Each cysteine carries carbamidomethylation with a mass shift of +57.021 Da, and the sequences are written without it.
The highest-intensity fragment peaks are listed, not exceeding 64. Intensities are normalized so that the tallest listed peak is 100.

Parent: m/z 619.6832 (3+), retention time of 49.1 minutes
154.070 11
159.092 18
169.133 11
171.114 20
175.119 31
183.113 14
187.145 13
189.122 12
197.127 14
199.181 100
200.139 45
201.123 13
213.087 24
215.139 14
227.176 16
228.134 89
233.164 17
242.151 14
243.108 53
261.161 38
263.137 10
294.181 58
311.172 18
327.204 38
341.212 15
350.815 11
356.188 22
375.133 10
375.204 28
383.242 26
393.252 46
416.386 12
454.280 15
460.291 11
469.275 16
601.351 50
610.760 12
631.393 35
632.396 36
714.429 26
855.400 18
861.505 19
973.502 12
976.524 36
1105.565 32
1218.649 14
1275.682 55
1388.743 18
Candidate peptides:
1) LLGGQIGLEDFIFAHVK: 0.99
Mods: none
Monoisotopic mass: 1856.0196 Da
Mass error: +4.4 ppm
Ions assigned: 383.242 y3 | 454.280 y4 | 601.351 y5 | 714.429 y6 | 861.505 y7 | 976.524 y8 | 1105.565 y9 | 1218.649 y10 | 1275.682 y11 | 1388.743 y12 | 227.176 b2 | 341.212 b4 | 469.275 b5 | 199.181 a2 | 228.134 internal LGG | 243.108 internal GGQ

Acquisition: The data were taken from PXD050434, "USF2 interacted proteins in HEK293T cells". The analysed material came from Homo sapiens. Sample conditions: strain: HEK293T; material: cells; genotype: overexpression of GFP-USF2; treatment: GFP-Trap pull-down (bait GFP-USF2); extract: GFP-Trap eluate. Digested with trypsin. Spectra were acquired by HCD fragmentation; the instrument was Orbitrap Exploris 240.